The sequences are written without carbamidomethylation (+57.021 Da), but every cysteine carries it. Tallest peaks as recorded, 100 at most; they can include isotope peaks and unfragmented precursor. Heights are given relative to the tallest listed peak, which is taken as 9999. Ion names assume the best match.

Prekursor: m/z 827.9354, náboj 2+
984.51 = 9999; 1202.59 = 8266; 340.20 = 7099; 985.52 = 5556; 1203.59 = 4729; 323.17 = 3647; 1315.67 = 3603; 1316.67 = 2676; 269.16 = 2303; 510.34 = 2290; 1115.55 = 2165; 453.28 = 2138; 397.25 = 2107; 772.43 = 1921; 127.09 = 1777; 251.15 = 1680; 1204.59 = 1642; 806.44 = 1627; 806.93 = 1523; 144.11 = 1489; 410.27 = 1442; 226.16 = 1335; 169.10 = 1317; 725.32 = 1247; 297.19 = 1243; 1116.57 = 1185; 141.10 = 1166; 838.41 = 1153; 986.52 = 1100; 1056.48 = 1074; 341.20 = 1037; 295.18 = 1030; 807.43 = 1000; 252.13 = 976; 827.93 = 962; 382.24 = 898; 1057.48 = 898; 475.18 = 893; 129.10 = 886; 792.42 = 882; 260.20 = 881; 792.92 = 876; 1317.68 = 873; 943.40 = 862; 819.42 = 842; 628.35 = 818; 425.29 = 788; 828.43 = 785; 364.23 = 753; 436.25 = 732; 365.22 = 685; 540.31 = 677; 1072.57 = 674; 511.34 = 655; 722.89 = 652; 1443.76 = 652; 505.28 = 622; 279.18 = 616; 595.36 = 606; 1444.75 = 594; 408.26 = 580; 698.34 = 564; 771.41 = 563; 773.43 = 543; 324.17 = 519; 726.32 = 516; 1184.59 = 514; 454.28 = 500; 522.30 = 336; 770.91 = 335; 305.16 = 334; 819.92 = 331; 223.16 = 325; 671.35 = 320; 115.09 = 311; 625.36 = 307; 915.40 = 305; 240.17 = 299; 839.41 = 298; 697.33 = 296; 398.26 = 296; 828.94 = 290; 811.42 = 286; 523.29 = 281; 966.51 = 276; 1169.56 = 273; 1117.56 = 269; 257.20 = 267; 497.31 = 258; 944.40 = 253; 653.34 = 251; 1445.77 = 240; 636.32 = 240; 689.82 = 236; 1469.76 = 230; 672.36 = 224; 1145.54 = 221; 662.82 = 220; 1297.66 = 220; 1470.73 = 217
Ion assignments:
| m/z | ion |
|---|---|
| 260.20 | y2 +LK |
| 397.25 | y3 +H |
| 510.34 | y4 +L |
| 625.36 | y5 +D |
| 772.43 | y6 +F |
| 984.51 | y8 +PD |
| 1115.55 | y9 +M |
| 1202.59 | y10 +S |
| 1315.67 | y11 +I |
| 1443.76 | y12 +K |
| 770.91 | y13++ +P |
| 340.20 | b3 +[Carbamyl]-APK |
| 453.28 | b4 +I |
| 540.31 | b5 +S |
| 671.35 | b6 +M |
| 1145.54 | b10 |
| 698.34 | b12++ +LH |
| 129.10 | y1-H2O |
| 1297.66 | y11-H2O |
| 323.17 | b3-NH3 |
| 436.25 | b4-NH3 |
| 522.30 | b5-H2O |
| 523.29 | b5-NH3 |
| 653.34 | b6-H2O |
| 689.82 | b12-NH3++ |
| 425.29 | a4 |
| 819.42 | parent-NH3++ |
| 827.93 | parent++ |
| 223.16 | int(LH-CO) |
| 226.16 | int(PK) |
| 251.15 | int(LH) |
| 364.23 | int(LHL) |
| 475.18 | int(PDFD) |
| 725.32 | int(PDFDLH) |
| 324.17 | b3-NH3 13C |
| 341.20 | b3 13C |
| 398.26 | y3 13C |
| 454.28 | b4 13C |
| 511.34 | y4 13C |
| 672.36 | b6 13C |
| 726.32 | int(PDFDLH) 13C |
| 771.41 | y13++ 13C |
| 819.92 | parent-NH3++ 13C |
| 828.43 | parent++ 13C |
| 828.94 | parent++ 13C2 |
| 985.52 | y8 13C |
| 986.52 | y8 13C2 |
| 1203.59 | y10 13C |
| 1204.59 | y10 13C2 |
| 1316.67 | y11 13C |
| 1317.68 | y11 13C2 |
ID: [Carbamyl]-APKISMPDFDLHLK, probability 99%
Mods: carbamylation on the N-terminus; Intensity explained: 69%; Species: Homo sapiens; Stretches of unproven order: P7-D8, L13-K14

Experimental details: The sample originates from Homo sapiens. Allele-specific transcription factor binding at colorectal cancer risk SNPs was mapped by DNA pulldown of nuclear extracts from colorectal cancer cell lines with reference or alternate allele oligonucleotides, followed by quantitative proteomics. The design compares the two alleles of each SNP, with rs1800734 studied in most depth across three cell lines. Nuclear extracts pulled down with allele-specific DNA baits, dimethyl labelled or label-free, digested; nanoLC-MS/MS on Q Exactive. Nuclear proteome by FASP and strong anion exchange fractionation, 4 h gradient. Conditions of this sample: strain: LoVo. Protease: trypsin. Fragmentation: HCD.